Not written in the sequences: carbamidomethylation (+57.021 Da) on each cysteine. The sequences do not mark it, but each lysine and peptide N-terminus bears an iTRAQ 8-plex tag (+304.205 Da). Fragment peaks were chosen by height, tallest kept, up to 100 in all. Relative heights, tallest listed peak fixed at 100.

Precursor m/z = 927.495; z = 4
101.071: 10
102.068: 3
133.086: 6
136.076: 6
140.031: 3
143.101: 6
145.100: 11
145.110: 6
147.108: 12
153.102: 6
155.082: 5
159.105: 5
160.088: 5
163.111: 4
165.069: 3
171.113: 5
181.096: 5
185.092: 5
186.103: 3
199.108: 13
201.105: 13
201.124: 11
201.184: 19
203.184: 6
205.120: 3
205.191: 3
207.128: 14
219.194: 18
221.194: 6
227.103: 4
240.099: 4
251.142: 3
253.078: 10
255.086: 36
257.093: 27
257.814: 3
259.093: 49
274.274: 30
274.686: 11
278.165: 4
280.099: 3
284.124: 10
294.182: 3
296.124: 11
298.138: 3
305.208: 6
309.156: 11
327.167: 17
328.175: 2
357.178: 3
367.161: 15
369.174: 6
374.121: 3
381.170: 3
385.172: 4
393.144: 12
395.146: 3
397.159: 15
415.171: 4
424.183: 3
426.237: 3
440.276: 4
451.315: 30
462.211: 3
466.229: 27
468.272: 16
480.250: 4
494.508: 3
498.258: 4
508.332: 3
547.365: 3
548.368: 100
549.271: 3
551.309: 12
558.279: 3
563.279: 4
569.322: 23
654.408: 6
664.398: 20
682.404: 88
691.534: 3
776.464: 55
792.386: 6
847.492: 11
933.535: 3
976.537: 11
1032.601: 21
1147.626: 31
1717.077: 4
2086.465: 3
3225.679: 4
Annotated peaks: 451.315 is y1, 548.368 is y2, 274.686 is y2++, 776.464 is y4, 847.492 is y5, 976.537 is y6, 468.272 is b1, 569.322 is b2, 682.404 is b3, 933.535 is b6, 1032.601 is b7, 1147.626 is b8, 480.250 is y6-NH3++, 551.309 is b2-H2O, 664.398 is b3-H2O, 440.276 is a1, 654.408 is a3, 155.082 is PG internal, 171.113 is PT-CO internal, 181.096 is PT-H2O internal, 185.092 is SP internal, 199.108 is PT internal, 201.124 is SL internal, 227.103 is PE internal, 284.124 is PEG internal, 298.138 is EAP internal, 309.156 is PTQ-H2O internal, 327.167 is PTQ internal, 369.174 is PGVD internal, 385.172 is PEGT internal, 466.229 is PPGVD internal, 563.279 is PPGVDP internal, 101.071 is Q immonium, 136.076 is Y immonium, 305.208 is cleaved tag
Hits:
  YTLPPGVDPTQVSSSLSPEGTLTVEAPMPK (0.90)
Mods: only the fixed ones
Chemical formula: C151[13C]14H268N38[15N]2O53S
Calculated mass: 3705.9637 Da
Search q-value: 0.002
From protein: Heat shock protein beta-1 (HSPB1, P04792)
Protein's organism: Homo sapiens
Neutral mass: 3705.951 Da
Residues whose order the peaks leave open: P4-G6, P9-V24, P27-M28

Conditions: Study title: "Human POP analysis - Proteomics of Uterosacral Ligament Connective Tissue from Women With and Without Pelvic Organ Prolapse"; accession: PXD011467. Sample organism: Homo sapiens. Sample details: material: uterosacral ligament connective tissue. Digestion enzyme: trypsin. Mass spectrometer: Q Exactive.